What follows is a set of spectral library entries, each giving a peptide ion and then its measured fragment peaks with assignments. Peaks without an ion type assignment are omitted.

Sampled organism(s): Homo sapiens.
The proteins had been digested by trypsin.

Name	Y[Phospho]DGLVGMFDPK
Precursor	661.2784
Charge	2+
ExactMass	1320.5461
m/z,相対強度,帰属
416.081,5059,b(3)
501.175,5146,a(4)
506.257,2676,y(4)
529.174,2063,b(4)
600.241,4924,a(5)
628.242,2502,b(5)
694.322,10000,y(6)
793.389,8467,y(7)
963.495,2698,y(9)
1060.382,1317,b(9)-H2O
Confidence: 99%